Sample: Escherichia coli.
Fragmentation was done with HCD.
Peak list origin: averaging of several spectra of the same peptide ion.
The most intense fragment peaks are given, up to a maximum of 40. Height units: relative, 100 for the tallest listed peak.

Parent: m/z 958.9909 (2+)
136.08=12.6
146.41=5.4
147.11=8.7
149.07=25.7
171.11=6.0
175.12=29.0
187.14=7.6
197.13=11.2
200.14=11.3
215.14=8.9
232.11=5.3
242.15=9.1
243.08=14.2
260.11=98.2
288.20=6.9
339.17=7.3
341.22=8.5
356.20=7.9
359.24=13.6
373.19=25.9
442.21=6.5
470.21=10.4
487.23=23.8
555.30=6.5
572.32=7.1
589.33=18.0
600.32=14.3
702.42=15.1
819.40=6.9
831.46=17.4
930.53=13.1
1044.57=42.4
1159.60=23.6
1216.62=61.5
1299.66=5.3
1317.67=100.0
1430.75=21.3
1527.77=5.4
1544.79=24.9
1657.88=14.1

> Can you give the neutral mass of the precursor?
1915.967 Da. Working: subtract the proton mass 1.00728 from the m/z, then multiply by 2.

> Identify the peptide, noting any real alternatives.
MQLNITGN(+0.98)NVEITEALR (95%)

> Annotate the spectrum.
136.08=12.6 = n/a
146.41=5.4 = n/a
147.11=8.7 = n/a
149.07=25.7 = n/a
171.11=6.0 = n/a
175.12=29.0 = y1+
187.14=7.6 = internal IT-CO
197.13=11.2 = internal IT-H2O
200.14=11.3 = n/a
215.14=8.9 = internal IT
232.11=5.3 = a2+
242.15=9.1 = internal QL
243.08=14.2 = b2-NH3+
260.11=98.2 = b2+
288.20=6.9 = y2+
339.17=7.3 = n/a
341.22=8.5 = internal LNI
356.20=7.9 = internal QLN
359.24=13.6 = y3+
373.19=25.9 = b3+
442.21=6.5 = n/a
470.21=10.4 = b4-NH3+
487.23=23.8 = b4+
555.30=6.5 = n/a
572.32=7.1 = a5+
589.33=18.0 = y5+
600.32=14.3 = b5+
702.42=15.1 = y6+
819.40=6.9 = n/a
831.46=17.4 = y7+
930.53=13.1 = y8+
1044.57=42.4 = y9+
1159.60=23.6 = y10+
1216.62=61.5 = y11+
1299.66=5.3 = y12-H2O+
1317.67=100.0 = y12+
1430.75=21.3 = y13+
1527.77=5.4 = y14-NH3+
1544.79=24.9 = y14+
1657.88=14.1 = y15+

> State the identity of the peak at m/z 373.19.
The m/z 373.19 peak is b3+, meaning the first 3 residues (MQL), charge 1+.

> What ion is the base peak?
The signal at m/z 1317.67 is annotated y12+: the last 12 residues (TGNNVEITEALR), charge 1+.

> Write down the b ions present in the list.
b2, b3, b4 and b5.